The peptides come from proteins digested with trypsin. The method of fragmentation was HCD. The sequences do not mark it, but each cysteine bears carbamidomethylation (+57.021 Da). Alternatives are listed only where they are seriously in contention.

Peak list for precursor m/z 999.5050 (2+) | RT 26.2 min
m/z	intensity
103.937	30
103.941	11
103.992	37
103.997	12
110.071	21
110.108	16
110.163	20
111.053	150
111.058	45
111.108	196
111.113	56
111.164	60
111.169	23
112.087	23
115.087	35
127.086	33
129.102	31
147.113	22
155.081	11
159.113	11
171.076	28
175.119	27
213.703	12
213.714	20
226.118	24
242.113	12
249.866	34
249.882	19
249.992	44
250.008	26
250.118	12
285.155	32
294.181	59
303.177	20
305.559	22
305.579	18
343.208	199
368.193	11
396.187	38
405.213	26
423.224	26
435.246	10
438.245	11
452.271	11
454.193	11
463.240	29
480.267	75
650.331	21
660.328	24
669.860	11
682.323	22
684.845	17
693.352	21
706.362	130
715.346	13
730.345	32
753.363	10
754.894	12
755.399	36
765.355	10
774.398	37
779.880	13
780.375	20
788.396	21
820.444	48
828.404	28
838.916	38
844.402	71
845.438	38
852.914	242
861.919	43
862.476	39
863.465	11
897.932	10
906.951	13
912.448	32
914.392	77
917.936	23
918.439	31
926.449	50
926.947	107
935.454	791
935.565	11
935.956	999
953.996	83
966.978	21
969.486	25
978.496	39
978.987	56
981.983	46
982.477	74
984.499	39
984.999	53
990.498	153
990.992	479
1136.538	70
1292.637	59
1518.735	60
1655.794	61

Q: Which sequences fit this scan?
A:
1. SVRHPERPGASAACVEFK 99%

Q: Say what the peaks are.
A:
- y1+ +K, 147.113
- y2+ +F, 294.181
- y3+ +E, 423.224
- y5+ +CV, 682.323
- y6+ +A, 753.363
- y11+, 1136.538
- y12+ +R, 1292.637
- y14+ +PE, 1518.735
- y15+ +H, 1655.794
- y15++, 828.404
- b3+ +SVR, 343.208
- b4+ +H, 480.267
- b6+ +PE, 706.362
- b15++, 788.396
- b16++ +E, 852.914
- b17++ +F, 926.449
- y1-H2O+, 129.102
- y3-H2O+, 405.213
- y16-NH3++, 897.932
- b4-NH3+, 463.240
- b7-NH3+, 845.438
- b13-NH3++, 650.331
- b14-NH3++, 730.345
- b15-NH3++, 779.880
- b16-NH3++, 844.402
- b17-NH3++, 917.936
- a2+, 159.113
- a4+, 452.271
- p-H2O++, 990.498
- p-NH3++, 990.992
- internal PGA, 226.118
- imm. H, 110.071
- imm. R-NH3, 112.087
- b15-NH3++ M+1, 780.375
- b17-NH3++ M+1, 918.439
- b17++ M+1, 926.947

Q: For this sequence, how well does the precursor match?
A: The deviation from the calculated m/z of 999.5023 is +2.7 ppm.

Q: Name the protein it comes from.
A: Cartilage intermediate layer protein 2 (Cilp2, D3Z7H8), residues 983 to 1000.

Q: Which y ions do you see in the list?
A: y1, y2, y3, y5, y6, y11, y12, y14 and y15.